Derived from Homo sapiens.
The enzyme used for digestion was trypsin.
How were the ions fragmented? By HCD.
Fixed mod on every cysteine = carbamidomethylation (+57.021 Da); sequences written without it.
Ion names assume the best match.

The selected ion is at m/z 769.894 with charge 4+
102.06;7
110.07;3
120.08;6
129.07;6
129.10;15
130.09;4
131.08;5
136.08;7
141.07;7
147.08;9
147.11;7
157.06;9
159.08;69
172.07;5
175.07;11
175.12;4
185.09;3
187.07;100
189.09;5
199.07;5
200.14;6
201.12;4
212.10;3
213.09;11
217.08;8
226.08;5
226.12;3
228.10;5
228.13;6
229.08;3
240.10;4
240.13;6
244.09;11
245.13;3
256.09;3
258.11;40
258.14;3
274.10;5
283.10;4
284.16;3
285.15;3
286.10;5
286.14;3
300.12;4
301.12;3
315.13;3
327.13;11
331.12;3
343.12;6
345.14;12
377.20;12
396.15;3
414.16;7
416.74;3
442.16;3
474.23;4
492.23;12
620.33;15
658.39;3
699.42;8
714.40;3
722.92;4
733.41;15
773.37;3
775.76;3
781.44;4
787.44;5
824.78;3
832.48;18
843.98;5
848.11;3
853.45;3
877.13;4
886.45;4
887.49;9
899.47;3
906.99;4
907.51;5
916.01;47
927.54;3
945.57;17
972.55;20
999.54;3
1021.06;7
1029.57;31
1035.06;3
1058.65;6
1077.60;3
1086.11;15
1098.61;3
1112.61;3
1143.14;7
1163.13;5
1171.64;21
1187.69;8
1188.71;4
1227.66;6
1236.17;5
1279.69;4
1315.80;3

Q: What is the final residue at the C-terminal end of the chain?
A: K, that is, lysine.

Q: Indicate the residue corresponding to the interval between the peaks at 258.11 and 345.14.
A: The residue mass of serine (S) is 87.03, which matches the gap of 87.03.

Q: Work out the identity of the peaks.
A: {"102.06": "immonium E", "129.10": "y1-H2O", "130.09": "y1-NH3", "147.08": "internal-SS-CO", "147.11": "y1", "157.06": "internal-SS-H2O", "159.08": "a2", "172.07": "internal-GN", "175.07": "internal-SS", "187.07": "b2", "189.09": "internal-SE-CO", "199.07": "internal-SE-H2O", "200.14": "internal-NL-CO", "201.12": "internal-SL", "217.08": "internal-SE", "228.13": "internal-NL", "240.10": "b3-H2O", "256.09": "internal-SEG-H2O", "258.11": "b3", "258.14": "y2-H2O", "274.10": "internal-SEG", "283.10": "internal-EGN-H2O", "285.15": "internal-GNL", "301.12": "internal-EGN", "327.13": "b4-H2O", "345.14": "b4", "377.20": "y3", "414.16": "b5-H2O", "416.74": "y7^2+", "474.23": "y4-H2O", "492.23": "y4", "620.33": "y5", "658.39": "y11^2+", "714.40": "y12-NH3^2+", "722.92": "y12^2+", "733.41": "y6", "781.44": "y21^3+", "787.44": "y13^2+", "832.48": "y7", "843.98": "y14^2+", "853.45": "y23^3+", "887.49": "y15^2+", "916.01": "y16^2+", "927.54": "y8-H2O", "945.57": "y8", "972.55": "y17^2+", "1021.06": "y18-NH3^2+", "1029.57": "y18^2+", "1058.65": "y9", "1077.60": "y19-NH3^2+", "1086.11": "y19^2+", "1143.14": "y20^2+", "1163.13": "y21-NH3^2+", "1171.64": "y21^2+", "1187.69": "y10", "1227.66": "y22-NH3^2+", "1236.17": "y22^2+", "1279.69": "y23^2+"}

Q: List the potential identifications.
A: DAASSSSEGNLNLGSLEEKEIIVIKDTEK, probability 0.99

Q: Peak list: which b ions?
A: b2, b3 and b4.